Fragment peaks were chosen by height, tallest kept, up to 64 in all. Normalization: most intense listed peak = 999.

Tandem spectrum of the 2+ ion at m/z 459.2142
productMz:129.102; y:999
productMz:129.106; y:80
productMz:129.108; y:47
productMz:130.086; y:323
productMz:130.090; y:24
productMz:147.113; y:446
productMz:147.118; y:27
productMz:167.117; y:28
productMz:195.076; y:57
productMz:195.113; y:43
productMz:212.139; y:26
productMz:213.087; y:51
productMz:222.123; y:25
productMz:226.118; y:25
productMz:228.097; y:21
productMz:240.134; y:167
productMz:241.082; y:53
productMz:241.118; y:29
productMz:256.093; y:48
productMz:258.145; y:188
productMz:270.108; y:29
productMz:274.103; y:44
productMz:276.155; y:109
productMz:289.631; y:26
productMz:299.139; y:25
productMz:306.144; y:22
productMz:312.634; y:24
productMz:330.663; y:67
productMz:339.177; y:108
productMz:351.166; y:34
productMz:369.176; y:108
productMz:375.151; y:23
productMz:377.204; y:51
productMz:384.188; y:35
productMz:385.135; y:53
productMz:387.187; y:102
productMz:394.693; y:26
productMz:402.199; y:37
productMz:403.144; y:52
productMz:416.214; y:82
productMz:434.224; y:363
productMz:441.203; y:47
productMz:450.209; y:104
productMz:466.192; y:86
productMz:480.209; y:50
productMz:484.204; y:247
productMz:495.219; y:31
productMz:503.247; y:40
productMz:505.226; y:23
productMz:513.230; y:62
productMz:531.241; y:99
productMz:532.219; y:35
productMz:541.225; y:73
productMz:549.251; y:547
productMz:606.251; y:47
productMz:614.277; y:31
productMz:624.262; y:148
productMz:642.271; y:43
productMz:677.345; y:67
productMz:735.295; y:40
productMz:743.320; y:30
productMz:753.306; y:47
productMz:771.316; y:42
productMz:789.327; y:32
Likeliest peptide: (pyro)-QEKDGTEK
Estimated confidence: 99%
Mods: cyclisation to pyroglutamate on the N-terminus
Formula: C37H60N10O17
Theoretical neutral mass: 916.4138 Da
Mass error: +0.1 ppm
Explained intensity: 80%
From protein: High mobility group protein HMG-I/HMG-Y (HMGA1, P17096)
Position in protein: 16-23
Protein's organism: Homo sapiens
Precursor neutral mass: 916.414 Da
Ion assignments: 129.102 -> y1-H2O; 130.086 -> y1-NH3; 147.113 -> y1; 213.087 -> a2; 241.082 -> b2; 256.093 -> internal DGT-H2O; 258.145 -> y2-H2O; 274.103 -> internal DGT; 276.155 -> y2; 312.634 -> b6-H2O(2+); 330.663 -> y6-NH3(2+); 339.177 -> y6(2+); 351.166 -> b3-H2O; 369.176 -> b3; 377.204 -> y3; 394.693 -> y7-H2O(2+); 402.199 -> internal KDGT; 403.144 -> internal DGTE; 416.214 -> y4-H2O; 434.224 -> y4; 450.209 -> precursor-H2O(2+); 466.192 -> b4-H2O; 484.204 -> b4; 513.230 -> a5; 531.241 -> y5-H2O; 532.219 -> y5-NH3; 541.225 -> b5; 549.251 -> y5; 614.277 -> a6; 624.262 -> b6-H2O; 642.271 -> b6; 677.345 -> y6; 743.320 -> a7; 753.306 -> b7-H2O; 771.316 -> b7

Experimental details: The sample analysed here came from Homo sapiens. The sample: clinical group: histologically normal; time: adult; material: retina; extract: basic reversed-phase peptide fractionation; method: basic reversed-phase fractionation, LTQ Orbitrap Elite; fraction: 06. Proteolysis: trypsin. The fragmentation method was HCD.